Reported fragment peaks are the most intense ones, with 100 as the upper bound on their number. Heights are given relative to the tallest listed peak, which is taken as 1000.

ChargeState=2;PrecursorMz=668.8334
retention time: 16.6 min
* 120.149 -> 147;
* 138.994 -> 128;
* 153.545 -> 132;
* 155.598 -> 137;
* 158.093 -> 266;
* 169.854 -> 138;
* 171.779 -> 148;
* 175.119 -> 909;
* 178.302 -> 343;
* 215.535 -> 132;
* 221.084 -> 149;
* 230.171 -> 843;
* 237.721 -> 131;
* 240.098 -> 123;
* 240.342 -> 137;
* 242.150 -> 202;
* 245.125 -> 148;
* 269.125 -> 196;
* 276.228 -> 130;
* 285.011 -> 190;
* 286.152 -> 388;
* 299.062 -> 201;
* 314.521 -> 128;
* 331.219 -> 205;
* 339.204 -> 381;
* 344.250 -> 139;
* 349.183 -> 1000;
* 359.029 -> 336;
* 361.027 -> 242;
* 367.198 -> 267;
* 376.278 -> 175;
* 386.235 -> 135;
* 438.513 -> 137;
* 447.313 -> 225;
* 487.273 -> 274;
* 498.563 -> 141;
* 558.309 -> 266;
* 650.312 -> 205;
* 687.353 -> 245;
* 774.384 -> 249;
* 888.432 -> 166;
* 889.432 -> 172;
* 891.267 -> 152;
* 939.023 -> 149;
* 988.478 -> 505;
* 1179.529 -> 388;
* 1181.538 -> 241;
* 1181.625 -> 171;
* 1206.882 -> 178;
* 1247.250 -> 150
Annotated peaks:
y1+	175.119
y3+	349.183
y6+	650.312
b2+	487.273
b3+	558.309
b4+	687.353
b5+	774.384
b7+	988.478
y1-NH3+	158.093
y2-NH3+	245.125
a1+	331.219
intact tag	230.171
Candidate peptides: {"[TMT6plex]-EQAESVDSSR": "99%"}
Theoretical neutral mass: 1335.6469 Da | Share of listed intensity explained: 41% | From protein: Zinc finger CCCH domain-containing protein 13 (Zc3h13, E9Q784) | Protein's organism: Mus musculus

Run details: Sample: Mus musculus. Recorded for this sample: material: spinal cord, Triton X-100 insoluble fraction; extract: 0.5% Triton X-100 insoluble fraction. Peptides were generated by digestion with trypsin. Spectra from Orbitrap Fusion Lumos.